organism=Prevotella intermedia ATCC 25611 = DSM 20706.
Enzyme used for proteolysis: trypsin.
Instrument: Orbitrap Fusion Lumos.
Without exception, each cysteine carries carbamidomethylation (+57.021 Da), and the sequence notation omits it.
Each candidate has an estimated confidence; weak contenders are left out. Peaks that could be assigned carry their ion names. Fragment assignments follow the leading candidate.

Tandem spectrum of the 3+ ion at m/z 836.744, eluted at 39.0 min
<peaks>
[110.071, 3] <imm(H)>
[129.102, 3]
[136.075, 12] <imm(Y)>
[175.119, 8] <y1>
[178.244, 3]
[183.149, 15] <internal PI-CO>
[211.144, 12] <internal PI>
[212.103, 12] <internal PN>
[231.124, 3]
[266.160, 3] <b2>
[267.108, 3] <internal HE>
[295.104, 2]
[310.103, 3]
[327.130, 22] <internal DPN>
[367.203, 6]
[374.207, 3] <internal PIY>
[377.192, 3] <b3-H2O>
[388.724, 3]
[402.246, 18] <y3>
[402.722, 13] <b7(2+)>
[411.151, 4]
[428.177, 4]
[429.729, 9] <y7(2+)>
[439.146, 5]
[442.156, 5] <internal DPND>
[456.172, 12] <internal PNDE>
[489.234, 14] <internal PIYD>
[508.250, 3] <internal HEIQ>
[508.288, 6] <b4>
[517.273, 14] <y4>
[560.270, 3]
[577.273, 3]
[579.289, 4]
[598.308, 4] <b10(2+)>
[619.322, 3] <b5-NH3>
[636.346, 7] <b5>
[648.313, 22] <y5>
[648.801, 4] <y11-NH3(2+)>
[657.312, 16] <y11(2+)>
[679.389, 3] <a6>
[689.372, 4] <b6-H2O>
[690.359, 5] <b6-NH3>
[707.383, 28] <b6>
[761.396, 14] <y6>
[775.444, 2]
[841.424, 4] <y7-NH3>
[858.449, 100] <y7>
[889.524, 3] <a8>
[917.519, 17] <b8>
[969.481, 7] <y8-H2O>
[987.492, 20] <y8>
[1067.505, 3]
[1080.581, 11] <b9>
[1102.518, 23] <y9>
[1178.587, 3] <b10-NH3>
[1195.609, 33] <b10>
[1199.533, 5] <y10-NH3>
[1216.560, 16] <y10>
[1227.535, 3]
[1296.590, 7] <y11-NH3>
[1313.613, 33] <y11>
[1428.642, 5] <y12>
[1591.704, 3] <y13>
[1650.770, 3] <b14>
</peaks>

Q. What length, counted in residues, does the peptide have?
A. 21 amino acid residues.

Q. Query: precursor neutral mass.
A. With 1.00728 as the proton mass, (m/z − 1.00728) × 3 = 2507.210 Da.

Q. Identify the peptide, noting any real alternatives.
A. {"KHEIQAPIYDPNDEPLMDNIR": "almost certain, 99%"}